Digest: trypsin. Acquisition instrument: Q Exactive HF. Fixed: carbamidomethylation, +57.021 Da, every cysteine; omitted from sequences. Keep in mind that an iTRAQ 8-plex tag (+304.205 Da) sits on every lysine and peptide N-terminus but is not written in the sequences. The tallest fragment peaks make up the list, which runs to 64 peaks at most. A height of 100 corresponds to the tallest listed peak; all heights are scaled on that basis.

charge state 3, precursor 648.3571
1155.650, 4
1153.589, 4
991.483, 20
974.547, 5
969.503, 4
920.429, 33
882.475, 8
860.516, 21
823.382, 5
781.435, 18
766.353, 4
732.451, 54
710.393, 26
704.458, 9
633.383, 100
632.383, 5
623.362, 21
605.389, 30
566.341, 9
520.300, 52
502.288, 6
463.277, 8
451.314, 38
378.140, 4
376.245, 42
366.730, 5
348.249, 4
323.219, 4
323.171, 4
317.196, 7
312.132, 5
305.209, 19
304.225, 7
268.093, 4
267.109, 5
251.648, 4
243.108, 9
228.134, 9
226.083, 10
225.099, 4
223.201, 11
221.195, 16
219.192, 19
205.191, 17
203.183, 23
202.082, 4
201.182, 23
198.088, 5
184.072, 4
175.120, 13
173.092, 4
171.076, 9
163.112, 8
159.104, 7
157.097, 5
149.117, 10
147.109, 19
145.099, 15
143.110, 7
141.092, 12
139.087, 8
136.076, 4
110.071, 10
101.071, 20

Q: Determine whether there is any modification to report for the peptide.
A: Negative.

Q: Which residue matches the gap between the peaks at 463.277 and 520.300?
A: gap=57.023; residue=glycine (G); residue mass=57.021

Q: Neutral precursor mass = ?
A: Mass (neutral) 1942.049 Da, computed as (m/z − 1.00728) × 3.

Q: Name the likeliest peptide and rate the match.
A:
- ASGLVQNSTASGDK: 99%

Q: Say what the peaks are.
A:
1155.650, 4 ?
1153.589, 4 ?
991.483, 20 ?
974.547, 5 b7
969.503, 4 y7
920.429, 33 ?
882.475, 8 y6
860.516, 21 b6
823.382, 5 ?
781.435, 18 y5
766.353, 4 ?
732.451, 54 b5
710.393, 26 y4
704.458, 9 a5
633.383, 100 b4
632.383, 5 ?
623.362, 21 y3
605.389, 30 a4
566.341, 9 y2
520.300, 52 b3
502.288, 6 b3-H2O
463.277, 8 b2
451.314, 38 y1
378.140, 4 ?
376.245, 42 b1
366.730, 5 ?
348.249, 4 a1
323.219, 4 ?
323.171, 4 ?
317.196, 7 ?
312.132, 5 ?
305.209, 19 whole tag
304.225, 7 ?
268.093, 4 ?
267.109, 5 ?
251.648, 4 ?
243.108, 9 int. QN
228.134, 9 int. VQ
226.083, 10 ?
225.099, 4 ?
223.201, 11 ?
221.195, 16 ?
219.192, 19 ?
205.191, 17 ?
203.183, 23 ?
202.082, 4 int. NS
201.182, 23 ?
198.088, 5 ?
184.072, 4 ?
175.120, 13 ?
173.092, 4 int. TA
171.076, 9 ?
163.112, 8 ?
159.104, 7 ?
157.097, 5 ?
149.117, 10 ?
147.109, 19 ?
145.099, 15 ?
143.110, 7 ?
141.092, 12 ?
139.087, 8 ?
136.076, 4 ?
110.071, 10 ?
101.071, 20 Q immonium